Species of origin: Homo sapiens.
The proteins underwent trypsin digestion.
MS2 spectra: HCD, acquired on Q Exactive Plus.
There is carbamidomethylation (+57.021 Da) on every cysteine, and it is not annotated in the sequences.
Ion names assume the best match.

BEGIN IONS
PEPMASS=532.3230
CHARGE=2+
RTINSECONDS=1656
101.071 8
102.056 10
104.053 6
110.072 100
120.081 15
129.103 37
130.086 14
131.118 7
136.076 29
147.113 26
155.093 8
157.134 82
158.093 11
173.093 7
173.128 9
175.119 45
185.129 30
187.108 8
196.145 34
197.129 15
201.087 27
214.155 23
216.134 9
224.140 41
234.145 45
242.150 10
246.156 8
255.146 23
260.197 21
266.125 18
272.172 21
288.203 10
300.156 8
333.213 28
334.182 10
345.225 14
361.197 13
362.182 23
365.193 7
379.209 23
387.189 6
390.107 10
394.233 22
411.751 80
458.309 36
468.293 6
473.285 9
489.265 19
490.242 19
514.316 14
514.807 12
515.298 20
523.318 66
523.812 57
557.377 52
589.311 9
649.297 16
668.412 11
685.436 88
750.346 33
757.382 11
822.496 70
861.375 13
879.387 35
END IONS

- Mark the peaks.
  y1 at 175.12, y2 at 246.16, y3 at 345.23, y4 at 458.31, y5 at 557.38, y6 at 685.44, y7 at 822.50, y7++ at 411.75, y8++ at 468.29, b2 at 242.15, b3 at 379.21, y1-NH3 at 158.09, y6-NH3 at 668.41, b2-H2O at 224.14, b3-H2O at 361.20, b3-NH3 at 362.18, b4-NH3 at 490.24, b5-NH3 at 589.31, a1 at 101.07, a2 at 214.16, p-H2O++ at 523.32, p-NH3++ at 523.81, internal HQ at 266.13, internal HQV at 365.19, imm H at 110.07

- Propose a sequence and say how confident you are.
  QLHQVIVAR
Estimated confidence: confident

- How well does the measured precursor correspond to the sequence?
  The theoretical m/z is 532.3222, which gives an error of +1.5 ppm.

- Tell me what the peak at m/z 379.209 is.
  At m/z 379.209 the ion is b3, which denotes the first 3 residues (QLH), charge 1+.

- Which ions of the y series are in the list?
  y1, y2, y3, y4, y5, y6, y7 and y8.